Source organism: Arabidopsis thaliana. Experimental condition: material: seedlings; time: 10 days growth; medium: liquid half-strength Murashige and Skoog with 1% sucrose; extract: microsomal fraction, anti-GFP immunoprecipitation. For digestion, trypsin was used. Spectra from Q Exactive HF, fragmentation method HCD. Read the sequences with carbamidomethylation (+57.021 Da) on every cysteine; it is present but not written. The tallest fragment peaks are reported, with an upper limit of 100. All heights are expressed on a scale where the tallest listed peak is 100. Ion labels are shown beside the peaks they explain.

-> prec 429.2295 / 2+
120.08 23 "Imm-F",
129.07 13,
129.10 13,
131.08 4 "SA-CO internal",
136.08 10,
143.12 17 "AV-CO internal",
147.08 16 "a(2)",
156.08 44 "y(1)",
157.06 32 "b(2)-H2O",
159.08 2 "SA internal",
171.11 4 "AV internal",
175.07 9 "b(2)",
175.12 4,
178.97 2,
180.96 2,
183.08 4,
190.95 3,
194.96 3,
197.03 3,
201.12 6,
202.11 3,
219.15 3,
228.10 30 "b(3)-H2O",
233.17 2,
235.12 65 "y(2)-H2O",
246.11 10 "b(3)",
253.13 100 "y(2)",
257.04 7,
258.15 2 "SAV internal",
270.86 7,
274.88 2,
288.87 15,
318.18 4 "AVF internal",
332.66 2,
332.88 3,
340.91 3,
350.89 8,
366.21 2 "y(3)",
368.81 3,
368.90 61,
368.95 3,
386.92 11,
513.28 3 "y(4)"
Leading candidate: SSAVFIPH (near certain)
Mods: none | Molecular formula: C40H60N10O11 | Theoretical neutral mass: 856.4443 Da | Precursor error: +0.2 ppm | Cleavages seen: 6 of 7 | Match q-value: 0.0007 | Cleavage: one end was not made by the enzyme